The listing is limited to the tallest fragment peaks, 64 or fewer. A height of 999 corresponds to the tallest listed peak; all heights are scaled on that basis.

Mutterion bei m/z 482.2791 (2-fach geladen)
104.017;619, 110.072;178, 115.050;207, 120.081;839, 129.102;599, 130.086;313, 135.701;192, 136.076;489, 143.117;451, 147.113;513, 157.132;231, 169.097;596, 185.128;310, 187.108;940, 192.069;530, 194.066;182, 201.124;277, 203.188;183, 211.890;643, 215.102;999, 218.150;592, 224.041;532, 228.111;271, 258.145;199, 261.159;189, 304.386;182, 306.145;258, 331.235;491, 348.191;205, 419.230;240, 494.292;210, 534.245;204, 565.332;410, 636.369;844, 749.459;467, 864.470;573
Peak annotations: b2 215.102 | a2 187.108 | y6 636.369 | y1-18 129.102 | y2 218.150 | y8 864.470 | y1 147.113 | y3 331.235 | imm Y 136.076 | y7 749.459 | y5 565.332 | y1-17 130.086 | internal-LA 185.128 | y2-17 201.124 | internal-AAY 306.145 | internal-LAAY 419.230 | internal-LA-28 157.132 | y4 494.292 | internal-AYI 348.191
Leading candidate: VDLAAYIAK
Chance of being right: 99%
Modified residues: none
Theoretical neutral mass: 962.5437 Da
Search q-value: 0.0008
Protein: Glyceraldehyde-3-phosphate dehydrogenase 1 (gapA, P09124)
Termini: one end was not made by the enzyme
Residues whose order the peaks leave open: none

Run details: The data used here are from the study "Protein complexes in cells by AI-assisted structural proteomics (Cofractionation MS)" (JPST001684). The sample derives from Bacillus subtilis subsp. subtilis str. 168. The sample: strain: 168. Cleaved with trypsin. The mass spectrometer used for acquisition was Q Exactive.